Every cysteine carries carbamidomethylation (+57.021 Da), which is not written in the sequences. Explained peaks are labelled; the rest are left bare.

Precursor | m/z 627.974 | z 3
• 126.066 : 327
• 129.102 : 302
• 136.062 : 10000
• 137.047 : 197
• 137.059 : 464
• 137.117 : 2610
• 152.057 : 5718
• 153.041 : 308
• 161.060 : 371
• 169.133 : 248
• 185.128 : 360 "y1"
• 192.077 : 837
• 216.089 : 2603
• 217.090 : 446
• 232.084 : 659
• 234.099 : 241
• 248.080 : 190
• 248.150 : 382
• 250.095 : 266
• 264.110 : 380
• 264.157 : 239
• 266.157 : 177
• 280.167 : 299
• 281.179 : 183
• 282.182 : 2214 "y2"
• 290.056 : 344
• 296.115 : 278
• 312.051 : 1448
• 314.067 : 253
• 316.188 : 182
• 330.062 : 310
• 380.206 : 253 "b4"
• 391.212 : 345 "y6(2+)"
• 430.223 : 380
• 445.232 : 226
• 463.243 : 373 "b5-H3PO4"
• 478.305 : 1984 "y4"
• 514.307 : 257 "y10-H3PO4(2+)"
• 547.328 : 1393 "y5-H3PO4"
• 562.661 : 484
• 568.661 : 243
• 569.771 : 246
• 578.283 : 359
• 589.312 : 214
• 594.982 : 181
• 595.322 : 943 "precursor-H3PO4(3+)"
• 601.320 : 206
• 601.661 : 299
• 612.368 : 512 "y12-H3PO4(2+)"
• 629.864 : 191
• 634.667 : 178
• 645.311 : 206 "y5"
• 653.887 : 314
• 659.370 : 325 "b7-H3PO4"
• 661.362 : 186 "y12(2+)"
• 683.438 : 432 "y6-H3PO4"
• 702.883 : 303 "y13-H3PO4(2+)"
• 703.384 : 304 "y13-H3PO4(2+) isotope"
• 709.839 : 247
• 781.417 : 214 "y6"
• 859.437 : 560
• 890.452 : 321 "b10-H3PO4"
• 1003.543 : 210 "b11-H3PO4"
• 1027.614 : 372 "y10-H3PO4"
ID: GGEK(+8.01)T(+79.97)PVSGSLK(+8.01)S(+79.97)PVPR(+10.01)
Estimated probability: 0.99
Modifications: a heavy SILAC label on K4, phosphorylation on T5, a heavy SILAC label on K12, phosphorylation on S13 and a heavy SILAC label on R17; Elemental formula: C55[13C]18H128N14[15N]8O30P2; Explained intensity: 25%; Cleavages seen: 7 of 16; Protein: THO complex subunit 2 (THOC2, Q8NI27); Location: 1381-1397; Order not fixed by the main ion series: G1-K4, P6-L11, P14-V15

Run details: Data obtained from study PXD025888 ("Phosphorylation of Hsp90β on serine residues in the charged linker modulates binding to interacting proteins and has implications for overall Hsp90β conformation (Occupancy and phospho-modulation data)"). Source species: Homo sapiens. Run on Orbitrap Fusion.